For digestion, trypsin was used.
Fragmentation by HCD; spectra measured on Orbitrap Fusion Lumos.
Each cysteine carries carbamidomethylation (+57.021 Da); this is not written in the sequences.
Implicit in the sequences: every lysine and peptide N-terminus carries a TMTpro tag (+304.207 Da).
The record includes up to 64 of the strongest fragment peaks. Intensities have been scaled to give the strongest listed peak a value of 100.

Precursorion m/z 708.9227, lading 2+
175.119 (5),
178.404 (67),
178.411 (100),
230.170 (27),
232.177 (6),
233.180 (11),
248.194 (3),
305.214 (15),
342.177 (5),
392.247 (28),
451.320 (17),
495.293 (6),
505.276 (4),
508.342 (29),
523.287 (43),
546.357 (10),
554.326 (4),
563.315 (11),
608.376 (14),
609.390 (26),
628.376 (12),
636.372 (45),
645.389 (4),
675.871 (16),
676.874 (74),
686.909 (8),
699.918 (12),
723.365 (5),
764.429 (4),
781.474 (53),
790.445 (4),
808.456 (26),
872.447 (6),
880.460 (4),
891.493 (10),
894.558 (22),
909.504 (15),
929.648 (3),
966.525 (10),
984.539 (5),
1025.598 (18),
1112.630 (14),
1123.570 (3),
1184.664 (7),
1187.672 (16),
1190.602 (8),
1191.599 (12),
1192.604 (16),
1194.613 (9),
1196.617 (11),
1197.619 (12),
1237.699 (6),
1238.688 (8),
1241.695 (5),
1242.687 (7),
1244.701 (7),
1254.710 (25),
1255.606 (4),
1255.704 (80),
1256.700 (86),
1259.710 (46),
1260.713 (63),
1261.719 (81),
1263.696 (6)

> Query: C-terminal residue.
K = lysine.

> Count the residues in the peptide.
8 residues long.

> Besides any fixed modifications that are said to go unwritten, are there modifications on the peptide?
No, there is none to report.

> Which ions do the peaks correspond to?
305.214 tag ion, 392.247 b(1), 451.320 y(1), 495.293 a(2), 505.276 b(2)-H2O, 508.342 y(2), 523.287 b(2), 608.376 a(3), 609.390 y(3), 636.372 b(3), 699.918 parent-H2O 2+, 781.474 y(5), 790.445 b(5)-H2O, 808.456 b(5), 891.493 b(6)-H2O, 894.558 y(6), 909.504 b(6), 966.525 b(7), 1025.598 y(7)

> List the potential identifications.
SMIATTGK, 99%

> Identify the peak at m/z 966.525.
The ion observed at m/z 966.525 is b(7). It represents the first 7 residues (SMIATTG), charge 1+.

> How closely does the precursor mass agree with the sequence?
From the calculated m/z, 708.9224, an error of +0.4 ppm follows.